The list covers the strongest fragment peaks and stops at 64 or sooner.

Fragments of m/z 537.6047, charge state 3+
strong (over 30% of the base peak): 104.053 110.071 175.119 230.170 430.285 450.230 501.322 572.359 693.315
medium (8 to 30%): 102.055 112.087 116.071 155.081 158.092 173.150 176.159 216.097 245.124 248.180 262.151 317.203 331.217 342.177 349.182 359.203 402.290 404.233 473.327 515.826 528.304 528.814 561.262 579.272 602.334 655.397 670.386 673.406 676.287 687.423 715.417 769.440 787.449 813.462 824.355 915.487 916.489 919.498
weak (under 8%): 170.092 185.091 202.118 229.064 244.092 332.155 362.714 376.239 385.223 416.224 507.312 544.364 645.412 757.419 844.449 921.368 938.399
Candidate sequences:
#1 [TMT6plex]-TVAATNMNETSSR	firm, 99%
Modifications: a TMT 6/10/11-plex tag on the N-terminus | Elemental formula: C61[13C]4H112N19[15N]O25S | Monoisotopic mass: 1609.7933 Da | Mass error: -0.6 ppm | Explained intensity: 67% | Backbone bonds with an ion: 12 of 12 | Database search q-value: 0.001 | Order not fixed by the main ion series: none
Fragment ions: 102.055 imm. E, 104.053 imm. M, 112.087 imm. R-17, 158.092 y1-17, 175.119 y1, 216.097 TN internal, 230.170 cleaved tag, 244.092 NE internal, 245.124 y2-17, 262.151 y2, 331.217 b1, 332.155 y3-17, 349.182 y3, 402.290 a2, 430.285 b2, 450.230 y4, 473.327 a3, 501.322 b3, 544.364 a4, 561.262 y5-18, 572.359 b4, 579.272 y5, 645.412 a5, 655.397 b5-18, 673.406 b5, 676.287 y6-17, 693.315 y6, 769.440 b6-18, 787.449 b6, 824.355 y7, 921.368 y8-17, 938.399 y8

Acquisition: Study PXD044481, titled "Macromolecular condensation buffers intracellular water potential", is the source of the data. Species: Mus musculus. Sample details: material: primary lung fibroblasts; tmt channels: control, hypoosmotic, hyperosmotic, low temperature, high temperature (duplicates) mixed in one run. Digestion enzyme: trypsin. Measured on Q Exactive (HCD).